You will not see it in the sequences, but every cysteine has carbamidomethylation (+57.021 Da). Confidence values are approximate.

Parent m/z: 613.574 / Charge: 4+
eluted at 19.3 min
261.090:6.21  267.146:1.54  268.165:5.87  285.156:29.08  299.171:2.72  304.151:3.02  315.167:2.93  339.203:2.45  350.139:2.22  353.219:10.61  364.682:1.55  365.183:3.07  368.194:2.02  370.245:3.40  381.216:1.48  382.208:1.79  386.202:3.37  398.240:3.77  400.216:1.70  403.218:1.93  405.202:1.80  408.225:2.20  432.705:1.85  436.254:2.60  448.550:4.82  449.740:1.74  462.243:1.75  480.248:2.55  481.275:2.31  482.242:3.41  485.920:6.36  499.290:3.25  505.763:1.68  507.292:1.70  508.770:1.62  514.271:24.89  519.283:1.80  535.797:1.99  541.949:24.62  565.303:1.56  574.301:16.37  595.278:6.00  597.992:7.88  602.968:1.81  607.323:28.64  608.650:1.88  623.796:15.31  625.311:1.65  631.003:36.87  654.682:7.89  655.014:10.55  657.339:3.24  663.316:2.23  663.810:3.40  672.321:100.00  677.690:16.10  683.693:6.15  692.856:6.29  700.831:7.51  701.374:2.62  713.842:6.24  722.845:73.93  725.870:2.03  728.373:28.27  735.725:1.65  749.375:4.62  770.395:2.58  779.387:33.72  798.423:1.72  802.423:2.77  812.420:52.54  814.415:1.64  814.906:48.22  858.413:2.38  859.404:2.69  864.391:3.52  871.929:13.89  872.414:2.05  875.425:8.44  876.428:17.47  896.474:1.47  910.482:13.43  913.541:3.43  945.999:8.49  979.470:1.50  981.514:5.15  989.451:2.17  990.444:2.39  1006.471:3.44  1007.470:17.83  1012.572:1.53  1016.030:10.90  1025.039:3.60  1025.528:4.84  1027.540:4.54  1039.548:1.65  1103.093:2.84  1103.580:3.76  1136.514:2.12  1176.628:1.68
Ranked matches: {"RGQGPETTIVHHAAPAPVAASVGVE": 0.99}
Modified residues: none; Theoretical neutral mass: 2450.2666 Da; Share of listed intensity explained: 34%; Cleavages seen: 13 of 24; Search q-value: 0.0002; Organism: Myxococcus xanthus; Specificity: one end was not made by the enzyme
Peak labels: 268.165 internal-APV, 304.151 y3, 315.167 internal-ASVG, 339.203 internal-APVA, 403.218 y4, 405.202 b8-H2O++, 436.254 internal-PAPVA, 462.243 b13+++, 485.920 b14+++, 507.292 internal-PAPVAA, 541.949 b16+++, 574.301 b17+++, 607.323 b18+++, 625.311 b6, 631.003 b19+++, 654.682 b20+++, 655.014 b20+++ iso1, 657.339 b12++, 683.693 b21+++, 692.856 b13++, 728.373 b14++, 735.725 b23+++, 812.420 b16++, 910.482 b18++, 945.999 b19++, 981.514 b20++, 1016.030 b21-H2O++, 1025.039 b21++, 1039.548 b10

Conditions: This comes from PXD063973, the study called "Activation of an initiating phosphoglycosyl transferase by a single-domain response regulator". The sample material stems from Myxococcus xanthus DK 1622. Recorded for this sample: strain: DK1622 background; material: cells. Enzyme used for proteolysis: trypsin. Peptides were fragmented with HCD and the spectra were recorded on Orbitrap Exploris 480.